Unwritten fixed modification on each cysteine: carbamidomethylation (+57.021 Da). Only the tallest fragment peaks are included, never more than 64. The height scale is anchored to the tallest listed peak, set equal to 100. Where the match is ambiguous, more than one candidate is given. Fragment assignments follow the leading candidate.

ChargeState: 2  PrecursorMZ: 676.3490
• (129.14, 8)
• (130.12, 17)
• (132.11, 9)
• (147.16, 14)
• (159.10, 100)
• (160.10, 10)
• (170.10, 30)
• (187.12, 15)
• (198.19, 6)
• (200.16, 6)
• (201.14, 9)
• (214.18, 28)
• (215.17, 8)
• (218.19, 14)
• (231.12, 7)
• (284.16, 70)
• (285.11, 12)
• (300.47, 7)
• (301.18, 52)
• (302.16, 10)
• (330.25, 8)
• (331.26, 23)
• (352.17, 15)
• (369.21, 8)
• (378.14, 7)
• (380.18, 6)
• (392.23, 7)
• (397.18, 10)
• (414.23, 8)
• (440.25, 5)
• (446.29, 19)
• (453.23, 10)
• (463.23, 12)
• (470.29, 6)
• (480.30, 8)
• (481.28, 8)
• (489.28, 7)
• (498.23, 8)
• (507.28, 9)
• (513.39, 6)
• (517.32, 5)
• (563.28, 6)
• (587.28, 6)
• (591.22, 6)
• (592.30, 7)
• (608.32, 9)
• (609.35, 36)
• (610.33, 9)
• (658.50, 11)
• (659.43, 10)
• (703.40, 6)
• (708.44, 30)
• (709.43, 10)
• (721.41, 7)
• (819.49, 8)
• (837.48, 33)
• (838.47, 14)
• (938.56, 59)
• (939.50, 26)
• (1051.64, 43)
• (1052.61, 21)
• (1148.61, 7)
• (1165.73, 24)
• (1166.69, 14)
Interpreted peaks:
mz,ion
147.16,y1
218.19,y2
331.26,y3
446.29,y4
609.35,y5
708.44,y6
837.48,y7
938.56,y8
1051.64,y9
1165.73,y10
301.18,b2
414.23,b3
129.14,y1-H2O
130.12,y1-NH3
200.16,y2-H2O
201.14,y2-NH3
592.30,y5-NH3
819.49,y7-H2O
517.32,y9-H2O++
1148.61,y10-NH3
284.16,b2-NH3
397.18,b3-NH3
498.23,b4-NH3
610.33,y5 isotope
709.43,y6 isotope
838.47,y7 isotope
939.50,y8 isotope
1052.61,y9 isotope
1166.69,y10 isotope
Best hit: WNLTEVYDLAK - 0.99
PTMs: none | Molecular formula: C63H94N14O19 | Precursor error: +1.1 ppm | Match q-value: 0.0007 | From protein: 73 kDa paraflagellar rod protein (PFRC, Q26789)

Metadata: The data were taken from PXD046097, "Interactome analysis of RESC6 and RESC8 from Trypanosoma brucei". The specimen is from Trypanosoma brucei. Digest: trypsin. Fragmentation: HCD; instrument: Orbitrap Fusion Lumos. Expect fragment mass errors of up to 0.5 m/z.